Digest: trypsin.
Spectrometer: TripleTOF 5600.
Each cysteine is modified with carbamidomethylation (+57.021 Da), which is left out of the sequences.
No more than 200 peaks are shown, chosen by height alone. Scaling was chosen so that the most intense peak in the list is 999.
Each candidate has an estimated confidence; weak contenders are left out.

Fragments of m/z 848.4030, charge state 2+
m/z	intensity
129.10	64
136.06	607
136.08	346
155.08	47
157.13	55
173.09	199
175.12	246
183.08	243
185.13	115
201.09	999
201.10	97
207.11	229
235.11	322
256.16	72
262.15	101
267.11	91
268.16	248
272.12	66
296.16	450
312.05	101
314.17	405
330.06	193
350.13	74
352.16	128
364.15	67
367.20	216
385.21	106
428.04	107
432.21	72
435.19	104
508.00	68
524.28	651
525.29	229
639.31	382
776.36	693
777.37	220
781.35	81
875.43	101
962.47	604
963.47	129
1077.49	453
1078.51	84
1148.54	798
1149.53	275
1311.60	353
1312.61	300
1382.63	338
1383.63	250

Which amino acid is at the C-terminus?
It is arginine (R).

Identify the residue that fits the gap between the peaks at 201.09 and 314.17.
Gap of 113.08 observed, consistent with residue mass 113.08 for leucine or isoleucine (L/I).

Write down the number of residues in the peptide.
It has 15 residues.

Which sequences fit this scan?
EAIAYADSVHDYVSR
Match confidence: 99%

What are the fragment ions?
136.08: imm(Y); 157.13: int AI-CO; 173.09: a(2); 175.12: y(1); 183.08: b(2)-H2O; 185.13: int AI; 201.09: b(2); 207.11: int AY-CO; 235.11: int AY; 256.16: int AIA; 262.15: y(2); 296.16: b(3)-H2O; 314.17: b(3); 350.13: int YAD; 352.16: int VHD; 367.20: b(4)-H2O; 385.21: b(4); 524.28: y(4); 525.29: y(4) iso1; 639.31: y(5); 776.36: y(6); 777.37: y(6) iso1; 875.43: y(7); 962.47: y(8); 963.47: y(8) iso1; 1077.49: y(9); 1148.54: y(10); 1311.60: y(11); 1312.61: y(11) iso1; 1382.63: y(12); 1383.63: y(12) iso1

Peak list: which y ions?
y1, y2, y4, y5, y6, y7, y8, y9, y10, y11 and y12.

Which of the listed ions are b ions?
b2, b3 and b4.

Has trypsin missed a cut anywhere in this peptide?
Count: 0.

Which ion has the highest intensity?
Ion b(2) is the peak at m/z 201.09: the first 2 residues (EA), charge 1+.